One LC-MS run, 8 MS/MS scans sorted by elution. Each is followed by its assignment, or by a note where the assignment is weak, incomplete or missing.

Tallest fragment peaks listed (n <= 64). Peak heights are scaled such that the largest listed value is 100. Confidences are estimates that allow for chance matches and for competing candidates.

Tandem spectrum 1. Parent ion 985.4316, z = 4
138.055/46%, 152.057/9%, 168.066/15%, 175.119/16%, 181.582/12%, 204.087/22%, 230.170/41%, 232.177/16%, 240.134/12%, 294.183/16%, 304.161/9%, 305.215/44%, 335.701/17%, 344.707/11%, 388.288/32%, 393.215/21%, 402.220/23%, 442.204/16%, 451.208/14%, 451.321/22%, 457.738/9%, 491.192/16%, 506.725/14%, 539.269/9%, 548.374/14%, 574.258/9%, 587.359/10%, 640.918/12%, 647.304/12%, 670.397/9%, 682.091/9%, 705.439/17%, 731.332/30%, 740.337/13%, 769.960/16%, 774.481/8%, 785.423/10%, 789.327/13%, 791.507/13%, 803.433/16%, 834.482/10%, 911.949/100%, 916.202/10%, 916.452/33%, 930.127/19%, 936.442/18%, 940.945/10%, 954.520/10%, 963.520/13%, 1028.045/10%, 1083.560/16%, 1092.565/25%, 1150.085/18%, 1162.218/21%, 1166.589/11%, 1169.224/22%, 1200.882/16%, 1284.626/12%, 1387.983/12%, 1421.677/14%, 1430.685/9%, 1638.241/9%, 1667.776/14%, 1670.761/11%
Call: [+304.2071]-GRS[+79.9663]TDEY[+79.9663]S[+79.9663]EADEEEEEEEGK[+304.2071]PSRK[+304.2071]
Estimated probability: 0.55
Competing matches: [+304.2071]-GRS[+79.9663]T[+79.9663]DEYS[+79.9663]EADEEEEEEEGK[+304.2071]PSRK[+304.2071] (prob. 0.30); [+304.2071]-GRST[+79.9663]DEY[+79.9663]S[+79.9663]EADEEEEEEEGK[+304.2071]PSRK[+304.2071] (prob. 0.05)
The fragments leave the site open.
Fragment ions (top candidate): 305.215 (whole tag) | 1092.565 (y13 2+) | 402.220 (b5-H3PO4 2+) | 451.321 (y1) | 1150.085 (y14 2+) | 705.439 (y7 2+) | 1083.560 (y13-H2O 2+) | 294.183 (b3-H3PO4 2+) | 769.960 (y8 2+) | 442.204 (b5-H2O 2+) | 803.433 (b5-H3PO4) | 451.208 (b5 2+) | 506.725 (b6-H2O 2+) | 791.507 (y4) | 963.520 (y11 2+) | 1284.626 (y17-H3PO4 2+) | 640.918 (y6 2+) | 344.707 (b4-H3PO4 2+) | 954.520 (y11-H2O 2+) | 587.359 (b3-H3PO4) | 1028.045 (y12 2+) | 834.482 (y9 2+) | 774.481 (y4-NH3)

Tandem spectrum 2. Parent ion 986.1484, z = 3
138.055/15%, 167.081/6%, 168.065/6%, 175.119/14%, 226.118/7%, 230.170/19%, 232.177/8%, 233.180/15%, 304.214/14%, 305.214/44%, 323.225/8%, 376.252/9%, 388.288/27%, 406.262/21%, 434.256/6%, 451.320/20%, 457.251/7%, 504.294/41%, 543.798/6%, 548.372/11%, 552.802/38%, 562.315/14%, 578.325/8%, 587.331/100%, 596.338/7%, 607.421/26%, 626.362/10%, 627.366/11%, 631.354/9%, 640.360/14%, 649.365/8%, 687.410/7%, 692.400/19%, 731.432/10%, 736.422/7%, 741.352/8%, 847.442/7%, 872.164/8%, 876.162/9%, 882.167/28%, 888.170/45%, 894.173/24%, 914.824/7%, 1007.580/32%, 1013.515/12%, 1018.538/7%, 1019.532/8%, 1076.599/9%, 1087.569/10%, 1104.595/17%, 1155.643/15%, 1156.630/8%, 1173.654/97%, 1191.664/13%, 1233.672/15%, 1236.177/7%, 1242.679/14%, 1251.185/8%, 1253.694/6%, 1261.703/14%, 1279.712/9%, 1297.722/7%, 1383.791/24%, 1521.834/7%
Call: [+304.2071]-TSS[+79.9663]K[+304.2071]ESS[+79.9663]PIPS[+79.9663]PTSDRK[+304.2071]
Estimated probability: 0.35
Competing matches: [+304.2071]-TS[+79.9663]SK[+304.2071]ESS[+79.9663]PIPS[+79.9663]PTSDRK[+304.2071] (prob. 0.15); [+304.2071]-TSSK[+304.2071]ES[+79.9663]S[+79.9663]PIPS[+79.9663]PTSDRK[+304.2071] (prob. 0.15); another sequence or form (prob. 0.35)
The fragments leave the site open.
Fragment ions (top candidate): 587.331 (y8-H3PO4 2+) | 1173.654 (y8-H3PO4) | 305.214 (whole tag) | 504.294 (y6 2+) | 1007.580 (y6) | 607.421 (y2) | 1383.791 (y10-H3PO4) | 406.262 (b1) | 451.320 (y1) | 692.400 (y10-H3PO4 2+) | 562.315 (b3-H3PO4) | 304.214 (y2 2+) | 1076.599 (y7-H3PO4)

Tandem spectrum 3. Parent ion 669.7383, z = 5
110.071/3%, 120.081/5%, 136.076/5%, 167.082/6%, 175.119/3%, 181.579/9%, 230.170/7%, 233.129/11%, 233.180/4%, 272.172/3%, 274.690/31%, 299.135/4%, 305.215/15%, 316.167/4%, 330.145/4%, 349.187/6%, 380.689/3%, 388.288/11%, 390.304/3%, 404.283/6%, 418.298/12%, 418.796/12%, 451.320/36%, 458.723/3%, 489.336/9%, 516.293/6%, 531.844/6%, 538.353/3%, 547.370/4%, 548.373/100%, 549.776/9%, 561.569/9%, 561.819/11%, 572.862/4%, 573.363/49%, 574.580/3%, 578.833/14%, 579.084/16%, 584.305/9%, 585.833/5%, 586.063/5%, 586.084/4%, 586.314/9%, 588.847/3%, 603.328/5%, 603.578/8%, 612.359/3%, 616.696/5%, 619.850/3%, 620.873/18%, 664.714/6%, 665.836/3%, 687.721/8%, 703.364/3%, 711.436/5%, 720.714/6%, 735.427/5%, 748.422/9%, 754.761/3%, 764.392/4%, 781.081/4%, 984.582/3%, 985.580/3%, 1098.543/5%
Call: [+304.2071]-VK[+304.2071]PET[+79.9663]PPRQSHS[+79.9663]GSIS[+79.9663]PYPK[+304.2071]
Estimated probability: 0.20
Competing matches: [+304.2071]-VK[+304.2071]PET[+79.9663]PPRQS[+79.9663]HSGSIS[+79.9663]PYPK[+304.2071] (prob. 0.20); [+304.2071]-VK[+304.2071]PET[+79.9663]PPRQSHSGS[+79.9663]IS[+79.9663]PYPK[+304.2071] (prob. 0.15); another sequence or form (prob. 0.45)
The fragments leave the site open.
Fragment ions (top candidate): 548.373 (y2) | 573.363 (b5-H3PO4 2+) | 451.320 (y1) | 274.690 (y2 2+) | 305.215 (whole tag) | 418.796 (b2 2+) | 531.844 (b4 2+) | 404.283 (b1) | 711.436 (y3) | 136.076 (immonium Y) | 703.364 (int(PPRQSH)) | 110.071 (immonium H)

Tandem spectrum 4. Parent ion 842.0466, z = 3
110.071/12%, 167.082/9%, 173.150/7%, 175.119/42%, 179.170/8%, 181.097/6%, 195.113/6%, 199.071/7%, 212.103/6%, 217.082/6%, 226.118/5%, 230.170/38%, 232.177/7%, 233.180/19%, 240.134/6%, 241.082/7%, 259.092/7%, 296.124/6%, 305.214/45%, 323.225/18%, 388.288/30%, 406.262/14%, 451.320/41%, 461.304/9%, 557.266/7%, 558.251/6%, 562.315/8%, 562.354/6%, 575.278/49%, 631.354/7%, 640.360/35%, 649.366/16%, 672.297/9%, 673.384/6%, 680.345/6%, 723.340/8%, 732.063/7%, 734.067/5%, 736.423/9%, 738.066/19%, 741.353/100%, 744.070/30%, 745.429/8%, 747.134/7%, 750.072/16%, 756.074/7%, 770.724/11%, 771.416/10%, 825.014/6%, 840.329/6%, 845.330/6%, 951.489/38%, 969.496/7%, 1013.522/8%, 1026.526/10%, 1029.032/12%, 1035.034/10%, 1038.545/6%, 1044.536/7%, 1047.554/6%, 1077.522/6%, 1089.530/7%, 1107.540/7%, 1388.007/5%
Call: [+304.2071]-TSS[+79.9663]K[+304.2071]ESS[+79.9663]PIPS[+79.9663]PTSDR
Estimated probability: 0.25
Competing matches: [+304.2071]-TS[+79.9663]SK[+304.2071]ESS[+79.9663]PIPS[+79.9663]PTSDR (prob. 0.25); [+304.2071]-TSSK[+304.2071]ES[+79.9663]S[+79.9663]PIPS[+79.9663]PTSDR (prob. 0.20); [+304.2071]-TSS[+79.9663]K[+304.2071]ES[+79.9663]SPIPS[+79.9663]PTSDR (prob. 0.05); another sequence or form (prob. 0.25)
The fragments leave the site open.
Fragment ions (top candidate): 741.353 (y7-H3PO4) | 575.278 (y5) | 305.214 (whole tag) | 175.119 (y1) | 951.489 (y9-H3PO4) | 406.262 (b1) | 562.315 (b3-H3PO4) | 557.266 (y5-H2O) | 558.251 (y5-NH3)

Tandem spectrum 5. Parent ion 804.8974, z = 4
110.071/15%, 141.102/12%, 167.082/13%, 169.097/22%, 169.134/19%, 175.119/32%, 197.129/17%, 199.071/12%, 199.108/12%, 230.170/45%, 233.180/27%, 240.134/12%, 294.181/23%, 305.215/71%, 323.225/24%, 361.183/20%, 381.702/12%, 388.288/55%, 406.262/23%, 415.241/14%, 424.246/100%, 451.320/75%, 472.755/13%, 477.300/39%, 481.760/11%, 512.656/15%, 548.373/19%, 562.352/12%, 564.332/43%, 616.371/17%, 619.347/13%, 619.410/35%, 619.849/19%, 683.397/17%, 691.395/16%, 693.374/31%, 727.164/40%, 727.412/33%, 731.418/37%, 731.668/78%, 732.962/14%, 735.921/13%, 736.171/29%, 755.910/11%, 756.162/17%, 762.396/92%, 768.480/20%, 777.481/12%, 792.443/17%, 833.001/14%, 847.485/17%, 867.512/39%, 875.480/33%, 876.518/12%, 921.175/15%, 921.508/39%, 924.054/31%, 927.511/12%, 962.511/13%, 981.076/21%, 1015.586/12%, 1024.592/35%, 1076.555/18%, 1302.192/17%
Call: [+304.2071]-TASES[+79.9663]ISNLS[+79.9663]EAGS[+79.9663]IK[+304.2071]K[+304.2071]GER
Estimated probability: 0.95
Competing matches: n/a
PTMs: a TMTpro tag on the N-terminus, phosphorylation on S5, phosphorylation on S10, phosphorylation on S14, a TMTpro tag on K16 and a TMTpro tag on K17; Precursor mass error: -2.9 ppm
Fragment ions: 762.396 (b5-H3PO4) | 305.215 (whole tag) | 564.332 (b3) | 477.300 (b2) | 875.480 (b6-H3PO4) | 175.119 (y1) | 693.374 (b4) | 406.262 (b1) | 768.480 (y9-H3PO4 2+) | 361.183 (y3) | 1076.555 (b8-H3PO4) | 833.001 (y10-H3PO4 2+) | 732.962 (y8-H3PO4 2+) | 962.511 (b7-H3PO4)

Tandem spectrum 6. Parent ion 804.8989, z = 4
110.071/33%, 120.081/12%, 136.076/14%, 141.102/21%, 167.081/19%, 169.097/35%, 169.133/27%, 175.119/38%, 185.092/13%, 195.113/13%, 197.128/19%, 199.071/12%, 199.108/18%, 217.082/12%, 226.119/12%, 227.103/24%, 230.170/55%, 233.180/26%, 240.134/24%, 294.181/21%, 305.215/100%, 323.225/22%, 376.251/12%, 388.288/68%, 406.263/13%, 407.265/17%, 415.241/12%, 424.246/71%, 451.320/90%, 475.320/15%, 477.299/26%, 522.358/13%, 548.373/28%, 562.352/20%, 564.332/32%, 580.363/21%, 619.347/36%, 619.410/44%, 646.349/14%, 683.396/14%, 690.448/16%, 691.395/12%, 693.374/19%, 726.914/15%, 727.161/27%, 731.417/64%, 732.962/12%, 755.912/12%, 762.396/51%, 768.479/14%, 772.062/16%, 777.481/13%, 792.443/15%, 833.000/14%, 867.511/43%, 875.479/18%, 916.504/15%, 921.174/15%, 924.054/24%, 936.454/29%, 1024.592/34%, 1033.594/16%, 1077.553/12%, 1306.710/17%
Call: [+304.2071]-TASES[+79.9663]ISNLS[+79.9663]EAGS[+79.9663]IK[+304.2071]K[+304.2071]GER
Estimated probability: 0.80
Competing matches: [+304.2071]-TASESIS[+79.9663]NLS[+79.9663]EAGS[+79.9663]IK[+304.2071]K[+304.2071]GER (prob. 0.10); [+304.2071]-TASES[+79.9663]IS[+79.9663]NLSEAGS[+79.9663]IK[+304.2071]K[+304.2071]GER (prob. 0.05)
The fragments leave the site open.
Fragment ions (top candidate): 305.215 (whole tag) | 762.396 (b5-H3PO4) | 175.119 (y1) | 564.332 (b3) | 477.299 (b2) | 693.374 (b4) | 875.479 (b6-H3PO4) | 916.504 (y11-H3PO4 2+) | 768.479 (y9-H3PO4 2+) | 833.000 (y10-H3PO4 2+) | 406.263 (b1) | 732.962 (y8-H3PO4 2+)

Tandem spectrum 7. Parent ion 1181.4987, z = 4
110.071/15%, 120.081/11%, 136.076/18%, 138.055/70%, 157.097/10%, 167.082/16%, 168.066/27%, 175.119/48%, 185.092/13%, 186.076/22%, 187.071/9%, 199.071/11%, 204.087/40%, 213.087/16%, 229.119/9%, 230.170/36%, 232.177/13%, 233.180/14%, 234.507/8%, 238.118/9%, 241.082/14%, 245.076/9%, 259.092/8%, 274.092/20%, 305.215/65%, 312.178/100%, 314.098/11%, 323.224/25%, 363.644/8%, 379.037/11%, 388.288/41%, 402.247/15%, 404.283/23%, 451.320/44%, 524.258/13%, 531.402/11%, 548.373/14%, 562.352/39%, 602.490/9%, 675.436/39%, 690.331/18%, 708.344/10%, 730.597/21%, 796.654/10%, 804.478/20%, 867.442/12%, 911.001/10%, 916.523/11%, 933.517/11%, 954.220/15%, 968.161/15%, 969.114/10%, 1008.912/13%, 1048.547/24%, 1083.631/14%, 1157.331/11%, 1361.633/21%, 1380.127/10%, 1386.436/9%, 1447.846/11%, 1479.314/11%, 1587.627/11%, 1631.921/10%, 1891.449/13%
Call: [+304.2071]-VSALEEDM[+15.9949]DDVES[+79.9663]S[+79.9663]EEEEEEDEK[+304.2071]LERVPS[+79.9663]PDHR
Estimated probability: 0.65
Competing matches: another sequence or form (prob. 0.35)
Fragment ions: 312.178 (y2) | 305.215 (whole tag) | 175.119 (y1) | 562.352 (b3) | 675.436 (b4) | 1048.547 (b7) | 404.283 (b1) | 1361.633 (b10-CH4SO) | 804.478 (b5) | 690.331 (y6-H3PO4) | 110.071 (immonium H) | 524.258 (y4) | 933.517 (b6)

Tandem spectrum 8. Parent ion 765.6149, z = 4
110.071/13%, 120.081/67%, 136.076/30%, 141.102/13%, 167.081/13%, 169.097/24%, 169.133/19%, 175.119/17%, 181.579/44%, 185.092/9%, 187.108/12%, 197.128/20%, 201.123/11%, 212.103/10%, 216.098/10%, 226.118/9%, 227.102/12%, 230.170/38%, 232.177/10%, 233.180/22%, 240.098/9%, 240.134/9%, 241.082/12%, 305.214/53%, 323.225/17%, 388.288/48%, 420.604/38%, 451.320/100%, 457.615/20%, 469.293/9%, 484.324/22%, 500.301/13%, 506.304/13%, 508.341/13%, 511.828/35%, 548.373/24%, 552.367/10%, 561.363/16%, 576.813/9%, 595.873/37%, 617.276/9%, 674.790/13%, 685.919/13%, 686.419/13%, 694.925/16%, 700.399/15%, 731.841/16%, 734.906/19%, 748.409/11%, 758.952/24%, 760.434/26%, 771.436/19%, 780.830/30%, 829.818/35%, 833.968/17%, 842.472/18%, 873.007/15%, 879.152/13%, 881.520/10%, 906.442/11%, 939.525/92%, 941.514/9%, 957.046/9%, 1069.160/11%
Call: [+304.2071]-RRGS[+79.9663]S[+79.9663]GS[+79.9663]VDETLFALPAASEPVIR
Estimated probability: 0.80
Competing matches: another sequence or form (prob. 0.20)
Fragment ions: 939.525 (y9) | 120.081 (immonium F) | 305.214 (whole tag) | 829.818 (b11-H2O 2+) | 484.324 (y4) | 771.436 (y7) | 842.472 (y8) | 175.119 (y1) | 700.399 (y6) | 674.790 (b9-H3PO4 2+) | 240.134 (int(PAA)) | 617.276 (b8-H3PO4 2+)

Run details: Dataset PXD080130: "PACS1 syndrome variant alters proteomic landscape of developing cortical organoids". Organism: Homo sapiens. Organoids were sonicated and digested with trypsin on S-Traps, then labelled in five TMTpro 16-plexes with a pooled reference channel. Peptides were split for high-pH reverse-phase fractionation (8 fractions) and Fe-NTA phosphopeptide enrichment (5 fractions), then analysed on an Orbitrap Fusion Lumos. Sample details: material: cortical organoids. Peptides were produced with trypsin as the protease. The peptide ions were fragmented by HCD; the mass spectrometer was Orbitrap Fusion Lumos.